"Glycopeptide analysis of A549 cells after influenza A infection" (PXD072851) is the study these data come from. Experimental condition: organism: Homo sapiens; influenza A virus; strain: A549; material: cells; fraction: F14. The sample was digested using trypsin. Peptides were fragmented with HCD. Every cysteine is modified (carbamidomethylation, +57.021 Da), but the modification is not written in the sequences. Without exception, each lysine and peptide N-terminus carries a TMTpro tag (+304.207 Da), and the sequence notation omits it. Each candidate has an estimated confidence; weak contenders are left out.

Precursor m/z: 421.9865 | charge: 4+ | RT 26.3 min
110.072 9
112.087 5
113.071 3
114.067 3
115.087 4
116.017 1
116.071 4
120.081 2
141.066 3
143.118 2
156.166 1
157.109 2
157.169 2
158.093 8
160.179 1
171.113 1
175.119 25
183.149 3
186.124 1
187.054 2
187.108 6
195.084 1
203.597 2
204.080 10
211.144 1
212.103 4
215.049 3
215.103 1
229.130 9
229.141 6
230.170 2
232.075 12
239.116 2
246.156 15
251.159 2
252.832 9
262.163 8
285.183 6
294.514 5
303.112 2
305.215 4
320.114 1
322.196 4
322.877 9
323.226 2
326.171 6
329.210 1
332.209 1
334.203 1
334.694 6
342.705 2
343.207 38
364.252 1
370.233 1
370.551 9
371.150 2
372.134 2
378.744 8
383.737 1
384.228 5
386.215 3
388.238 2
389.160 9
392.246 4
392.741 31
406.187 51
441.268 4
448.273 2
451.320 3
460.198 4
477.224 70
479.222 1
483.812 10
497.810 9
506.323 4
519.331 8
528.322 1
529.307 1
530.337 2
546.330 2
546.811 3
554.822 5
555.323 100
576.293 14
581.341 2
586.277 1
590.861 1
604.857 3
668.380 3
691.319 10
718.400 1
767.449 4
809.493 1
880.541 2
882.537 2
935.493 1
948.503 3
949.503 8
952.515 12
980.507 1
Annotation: 175.119 -> y1 +R, 246.156 -> y2 +A, 406.187 -> y3 +C, 203.597 -> y3^2, 477.224 -> y4 +A, 239.116 -> y4^2, 576.293 -> y5 +V, 691.319 -> y6 +D, 386.215 -> y10^3, 392.246 -> b1 +S, 529.307 -> b2 +H, 343.207 -> b3^2 +R, 229.141 -> b3^3, 392.741 -> b4^2 +V, 262.163 -> b4^3, 441.268 -> b5^2 +P, 294.514 -> b5^3, 497.810 -> b6^2 +L, 332.209 -> b6^3, 555.323 -> b7^2 +D, 370.551 -> b7^3, 604.857 -> b8^2 +V, 157.109 -> y1-H2O, 158.093 -> y1-NH3, 229.130 -> y2-NH3, 389.160 -> y3-NH3, 195.084 -> y3-NH3^2, 460.198 -> y4-NH3, 668.380 -> b3-NH3, 334.203 -> b3-H2O^2, 334.694 -> b3-NH3^2, 767.449 -> b4-NH3, 383.737 -> b4-H2O^2, 384.228 -> b4-NH3^2, 546.811 -> b7-NH3^2, 364.252 -> a1, 143.118 -> VA-CO internal, 171.113 -> VA internal, 183.149 -> PL-CO internal, 187.108 -> DV-CO internal, 204.080 -> AC-CO internal, 211.144 -> PL internal, 215.103 -> DV internal, 232.075 -> AC internal, 303.112 -> ACA internal, 326.171 -> PLD internal, 110.072 -> H immonium, 112.087 -> R-NH3 immonium, 305.215 -> tag ion
Ranked matches: {"SHRVPLDVACAR": 0.99}
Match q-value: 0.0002
Taxon: Homo sapiens
Observed mass: 1683.917 Da
Residues whose order the peaks leave open: none